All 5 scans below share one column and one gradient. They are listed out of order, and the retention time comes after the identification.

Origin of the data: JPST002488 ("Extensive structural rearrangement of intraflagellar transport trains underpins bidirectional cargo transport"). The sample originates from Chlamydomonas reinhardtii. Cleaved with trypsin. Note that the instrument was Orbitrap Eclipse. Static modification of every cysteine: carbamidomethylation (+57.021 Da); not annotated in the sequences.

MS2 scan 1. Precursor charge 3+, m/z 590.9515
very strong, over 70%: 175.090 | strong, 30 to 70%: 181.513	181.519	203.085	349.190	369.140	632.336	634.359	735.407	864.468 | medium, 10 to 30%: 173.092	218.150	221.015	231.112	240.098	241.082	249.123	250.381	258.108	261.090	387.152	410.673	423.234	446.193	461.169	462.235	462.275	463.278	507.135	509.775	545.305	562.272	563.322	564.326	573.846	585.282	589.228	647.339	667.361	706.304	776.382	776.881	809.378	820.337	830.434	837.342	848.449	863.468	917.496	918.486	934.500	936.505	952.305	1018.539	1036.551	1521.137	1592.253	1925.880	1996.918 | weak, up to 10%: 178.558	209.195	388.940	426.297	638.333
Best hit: AMEEQFTAQTATLMAK (very high)
Annotation:
| m/z | ion |
|---|---|
| 173.092 | int TA |
| 175.090 | a2 |
| 203.085 | b2 |
| 218.150 | y2 |
| 231.112 | int FT-H2O |
| 240.098 | int EQ-H2O |
| 249.123 | int FT |
| 258.108 | int EQ |
| 261.090 | int ME |
| 349.190 | y3 |
| 369.140 | int EEQ-H2O |
| 387.152 | int EEQ |
| 423.234 | y8-H2O²⁺ |
| 461.169 | b4 |
| 462.275 | y4 |
| 563.322 | y5 |
| 585.282 | prec-NH3³⁺ |
| 589.228 | b5 |
| 634.359 | y6 |
| 735.407 | y7 |
| 837.342 | b7 |
| 863.468 | y8 |
| 934.500 | y9 |
Eluted at 49.3 min

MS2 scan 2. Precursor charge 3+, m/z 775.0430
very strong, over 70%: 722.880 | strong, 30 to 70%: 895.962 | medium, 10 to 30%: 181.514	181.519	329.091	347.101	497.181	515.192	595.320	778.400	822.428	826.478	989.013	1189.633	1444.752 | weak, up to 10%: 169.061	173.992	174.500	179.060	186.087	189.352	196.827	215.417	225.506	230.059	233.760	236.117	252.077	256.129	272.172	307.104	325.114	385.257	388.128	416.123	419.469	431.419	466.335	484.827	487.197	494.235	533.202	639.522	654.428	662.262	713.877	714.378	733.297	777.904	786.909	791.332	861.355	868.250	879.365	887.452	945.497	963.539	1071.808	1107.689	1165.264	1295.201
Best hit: EGCSVFAQPGTPEHGDLGVIPR (very high)
Annotation:
| m/z | ion |
|---|---|
| 169.061 | b2-H2O |
| 256.129 | int PGT |
| 272.172 | y2 |
| 329.091 | b3-H2O |
| 347.101 | b3 |
| 385.257 | y3 |
| 416.123 | b4-H2O |
| 515.192 | b5-H2O |
| 533.202 | b5 |
| 595.320 | y11²⁺ |
| 654.428 | y6 |
| 662.262 | b6-H2O |
| 713.877 | y14-H2O²⁺ |
| 714.378 | y14-H2O²⁺ M+1 |
| 722.880 | y14²⁺ |
| 733.297 | b7-H2O |
| 777.904 | y15-H2O²⁺ |
| 778.400 | y15-NH3²⁺ |
| 786.909 | y15²⁺ |
| 822.428 | y16²⁺ |
| 826.478 | y8 |
| 861.355 | b8-H2O |
| 879.365 | b8 |
| 887.452 | y17-NH3²⁺ |
| 895.962 | y17²⁺ |
| 945.497 | y18²⁺ |
| 963.539 | y9 |
| 989.013 | y19²⁺ |
| 1189.633 | y11 |
| 1444.752 | y14 |
Eluted at 46.7 min

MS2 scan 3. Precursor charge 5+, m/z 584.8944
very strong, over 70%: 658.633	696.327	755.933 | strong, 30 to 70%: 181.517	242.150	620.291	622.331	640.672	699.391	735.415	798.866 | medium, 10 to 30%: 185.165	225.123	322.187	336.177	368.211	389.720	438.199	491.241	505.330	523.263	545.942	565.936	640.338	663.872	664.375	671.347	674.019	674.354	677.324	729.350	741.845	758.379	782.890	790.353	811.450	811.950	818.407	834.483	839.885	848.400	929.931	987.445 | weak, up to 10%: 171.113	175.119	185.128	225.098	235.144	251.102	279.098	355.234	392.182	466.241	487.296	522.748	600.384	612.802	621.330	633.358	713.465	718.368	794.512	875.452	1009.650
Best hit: SHQLGVLVLDYVNEEKDGTTRDEFR (very high)
Annotation:
| m/z | ion |
|---|---|
| 171.113 | int LG |
| 175.119 | y1 |
| 225.098 | b2 |
| 242.150 | int QL |
| 251.102 | int DY-CO |
| 279.098 | int DY |
| 322.187 | y2 |
| 368.211 | b7²⁺ |
| 392.182 | int LDY |
| 466.241 | b4 |
| 491.241 | y8²⁺ |
| 523.263 | b5 |
| 565.936 | y14³⁺ |
| 612.802 | y10²⁺ |
| 620.291 | y15³⁺ |
| 622.331 | b6 |
| 658.633 | y16³⁺ |
| 677.324 | y11²⁺ |
| 696.327 | y17³⁺ |
| 729.350 | y18³⁺ |
| 735.415 | b7 |
| 741.845 | y12²⁺ |
| 790.353 | y13-NH3²⁺ |
| 798.866 | y13²⁺ |
| 834.483 | b8 |
| 839.885 | y14-NH3²⁺ |
| 848.400 | y14²⁺ |
| 929.931 | y15²⁺ |
| 987.445 | y16²⁺ |
Eluted at 52.4 min

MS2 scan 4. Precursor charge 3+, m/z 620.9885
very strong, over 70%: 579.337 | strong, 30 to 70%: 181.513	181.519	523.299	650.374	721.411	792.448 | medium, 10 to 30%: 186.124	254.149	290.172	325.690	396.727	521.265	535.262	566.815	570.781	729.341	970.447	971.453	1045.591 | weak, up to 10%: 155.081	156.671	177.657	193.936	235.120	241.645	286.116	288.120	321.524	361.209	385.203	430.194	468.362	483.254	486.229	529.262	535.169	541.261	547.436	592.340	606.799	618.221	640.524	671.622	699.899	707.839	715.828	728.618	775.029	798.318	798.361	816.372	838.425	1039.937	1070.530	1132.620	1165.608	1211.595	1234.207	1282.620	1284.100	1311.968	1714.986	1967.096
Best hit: GKDEVEASPGVAAAPHAVR (very high)
Annotation:
| m/z | ion |
|---|---|
| 155.081 | int PG |
| 186.124 | b2 |
| 235.120 | int PH |
| 241.645 | y4²⁺ |
| 254.149 | int PGV |
| 288.120 | int EAS |
| 290.172 | y5²⁺ |
| 325.690 | y6²⁺ |
| 361.209 | y7²⁺ |
| 396.727 | y8²⁺ |
| 430.194 | b4 |
| 523.299 | y11²⁺ |
| 529.262 | b5 |
| 535.262 | b11²⁺ |
| 566.815 | y12²⁺ |
| 570.781 | b12²⁺ |
| 579.337 | y5 |
| 650.374 | y6 |
| 721.411 | y7 |
| 729.341 | b7 |
| 792.448 | y8 |
| 798.361 | b8-H2O |
| 816.372 | b8 |
| 838.425 | y17²⁺ |
| 970.447 | b10 |
| 971.453 | b10 M+1 |
| 1045.591 | y11 |
| 1132.620 | y12 |
| 1211.595 | b13 |
| 1282.620 | b14 |
Eluted at 17.8 min

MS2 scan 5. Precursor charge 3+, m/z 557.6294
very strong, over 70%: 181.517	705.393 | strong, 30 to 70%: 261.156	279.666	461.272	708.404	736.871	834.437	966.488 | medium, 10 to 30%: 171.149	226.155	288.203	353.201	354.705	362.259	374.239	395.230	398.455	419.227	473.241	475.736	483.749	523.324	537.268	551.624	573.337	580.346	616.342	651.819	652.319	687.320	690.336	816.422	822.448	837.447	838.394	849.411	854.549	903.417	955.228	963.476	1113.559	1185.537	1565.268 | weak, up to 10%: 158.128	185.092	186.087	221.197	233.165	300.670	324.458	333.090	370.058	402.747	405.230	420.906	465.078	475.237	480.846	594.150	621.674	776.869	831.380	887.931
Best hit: KPPSLGQEEFPSLGGK (very high)
Annotation:
| m/z | ion |
|---|---|
| 185.092 | int PS |
| 186.087 | int GQ |
| 226.155 | b2 |
| 261.156 | y3 |
| 279.666 | y6²⁺ |
| 353.201 | y7²⁺ |
| 354.705 | b7²⁺ |
| 374.239 | y4 |
| 395.230 | int PPSL |
| 419.227 | b8²⁺ |
| 461.272 | y5 |
| 473.241 | y9-H2O²⁺ |
| 475.237 | b9-NH3²⁺ |
| 475.736 | b9-NH3²⁺ M+1 |
| 483.749 | b9²⁺ |
| 523.324 | b5 |
| 537.268 | y10-H2O²⁺ |
| 551.624 | prec-H2O³⁺ |
| 580.346 | b6 |
| 705.393 | y7 |
| 708.404 | b7 |
| 816.422 | y8-H2O |
| 834.437 | y8 |
| 837.447 | b8 |
| 963.476 | y9 |
| 966.488 | b9 |
| 1113.559 | b10 |
Eluted at 37.7 min